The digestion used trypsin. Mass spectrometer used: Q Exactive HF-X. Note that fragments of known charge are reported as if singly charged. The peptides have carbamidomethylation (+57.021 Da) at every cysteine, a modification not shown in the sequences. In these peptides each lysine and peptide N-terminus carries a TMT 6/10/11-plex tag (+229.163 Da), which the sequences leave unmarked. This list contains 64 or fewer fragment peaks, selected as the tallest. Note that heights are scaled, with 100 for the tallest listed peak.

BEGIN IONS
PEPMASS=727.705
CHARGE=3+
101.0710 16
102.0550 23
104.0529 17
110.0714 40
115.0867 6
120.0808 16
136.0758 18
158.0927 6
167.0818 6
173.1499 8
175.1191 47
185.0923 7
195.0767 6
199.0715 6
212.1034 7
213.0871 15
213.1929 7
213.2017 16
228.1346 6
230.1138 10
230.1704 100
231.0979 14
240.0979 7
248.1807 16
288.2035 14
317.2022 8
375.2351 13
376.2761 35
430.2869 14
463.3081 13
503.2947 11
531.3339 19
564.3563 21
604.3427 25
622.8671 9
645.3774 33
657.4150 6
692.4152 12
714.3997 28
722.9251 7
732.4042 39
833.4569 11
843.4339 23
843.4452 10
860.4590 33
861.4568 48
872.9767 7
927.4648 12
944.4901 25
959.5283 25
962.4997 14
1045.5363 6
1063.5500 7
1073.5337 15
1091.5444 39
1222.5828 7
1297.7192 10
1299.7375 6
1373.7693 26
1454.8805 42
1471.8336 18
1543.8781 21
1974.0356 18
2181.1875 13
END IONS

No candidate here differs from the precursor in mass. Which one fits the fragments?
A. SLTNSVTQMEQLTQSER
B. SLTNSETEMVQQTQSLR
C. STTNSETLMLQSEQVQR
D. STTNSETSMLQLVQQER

Best fit: B
Matching the b and y ions to the spectrum gives 7 for A, 16 for B, 3 for C and 2 for D.

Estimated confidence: high
Peak labels:
  175.1191 y1
  288.2035 y2
  375.2351 y3
  503.2947 y4
  604.3427 y5
  860.4590 y7
  959.5283 y8
  317.2022 b1
  430.2869 b2
  531.3339 b3
  645.3774 b4
  732.4042 b5
  861.4568 b6
  962.4997 b7
  1091.5444 b8
  1222.5828 b9
  158.0927 y1-NH3
  843.4339 y7-NH3
  714.3997 b5-H2O
  843.4452 b6-H2O
  944.4901 b7-H2O
  1073.5337 b8-H2O
  833.4569 a6
  1063.5500 a8
  212.1034 internal-QT-H2O
  213.0871 internal-ET-H2O
  228.1346 internal-VQ
  230.1138 internal-QT
  231.0979 internal-ET
  101.0710 immonium Q
  102.0550 immonium E
  104.0529 immonium M
  230.1704 intact tag